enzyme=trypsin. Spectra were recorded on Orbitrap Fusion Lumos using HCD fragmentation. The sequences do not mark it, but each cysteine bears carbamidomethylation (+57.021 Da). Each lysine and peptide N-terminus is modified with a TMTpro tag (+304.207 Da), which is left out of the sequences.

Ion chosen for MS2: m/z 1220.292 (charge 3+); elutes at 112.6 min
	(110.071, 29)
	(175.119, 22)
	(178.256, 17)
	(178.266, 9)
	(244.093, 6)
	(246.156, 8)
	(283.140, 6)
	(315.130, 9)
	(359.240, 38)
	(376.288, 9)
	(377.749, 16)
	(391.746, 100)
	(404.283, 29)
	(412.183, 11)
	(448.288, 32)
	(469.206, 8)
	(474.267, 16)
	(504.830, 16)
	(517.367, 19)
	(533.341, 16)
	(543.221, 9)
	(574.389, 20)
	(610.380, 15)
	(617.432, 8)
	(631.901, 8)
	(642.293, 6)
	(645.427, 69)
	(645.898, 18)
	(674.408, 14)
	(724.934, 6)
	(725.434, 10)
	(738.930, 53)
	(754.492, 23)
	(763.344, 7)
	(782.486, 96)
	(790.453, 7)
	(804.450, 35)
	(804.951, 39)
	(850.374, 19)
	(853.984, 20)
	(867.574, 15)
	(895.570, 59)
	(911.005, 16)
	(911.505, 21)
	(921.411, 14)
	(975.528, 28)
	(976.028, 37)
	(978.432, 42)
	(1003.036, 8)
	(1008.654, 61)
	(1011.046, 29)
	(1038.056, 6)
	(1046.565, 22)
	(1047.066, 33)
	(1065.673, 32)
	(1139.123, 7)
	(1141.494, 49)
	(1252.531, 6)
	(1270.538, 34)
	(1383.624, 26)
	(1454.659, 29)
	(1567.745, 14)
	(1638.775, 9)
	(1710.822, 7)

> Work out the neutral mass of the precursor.
Using (m/z − 1.00728) × 3, the mass is 3657.854 Da.

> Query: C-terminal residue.
Arginine, R.

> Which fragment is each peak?
y1 at 175.12 | y2 at 246.16 | y3 at 359.24 | y4 at 474.27 | y6 at 763.34 | y7 at 850.37 | y8 at 921.41 | y9 at 978.43 | y10 at 1141.49 | y11 at 1270.54 | y12 at 1383.62 | y13 at 1454.66 | y14 at 1567.75 | y15 at 1638.78 | b1 at 404.28 | b2 at 517.37 | b3 at 574.39 | b4 at 645.43 | b5 at 782.49 | b5++ at 391.75 | b6 at 895.57 | b6++ at 448.29 | b7 at 1008.65 | b7++ at 504.83 | b8 at 1065.67 | b8++ at 533.34 | b10++ at 610.38 | b11++ at 645.90 | b12++ at 674.41 | b13++ at 738.93 | b14++ at 804.45 | b15++ at 853.98 | b16++ at 911.01 | b17++ at 975.53 | b18++ at 1011.05 | b19++ at 1046.57 | y11-H2O at 1252.53 | b19-NH3++ at 1038.06 | a1 at 376.29 | a4 at 617.43 | a5 at 754.49 | a6 at 867.57 | internal NE at 244.09 | internal GPGA at 283.14 | internal NEA at 315.13 | internal PGAGE at 412.18 | internal PGAGEM at 543.22 | immonium H at 110.07 | b14++ M+1 at 804.95 | b16++ M+1 at 911.51 | b17++ M+1 at 976.03 | b19++ M+1 at 1047.07

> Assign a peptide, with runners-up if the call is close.
VLGAHILGPGAGEMVNEAALALEYGASCEDIAR
Assignment confidence: 99%
Not ruled out: none in contention

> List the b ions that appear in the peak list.
b1, b2, b3, b4, b5, b6, b7, b8, b10, b11, b12, b13, b14, b15, b16, b17, b18 and b19.

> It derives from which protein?
Dihydrolipoyl dehydrogenase, mitochondrial (Dld, O08749), residues 450 to 482.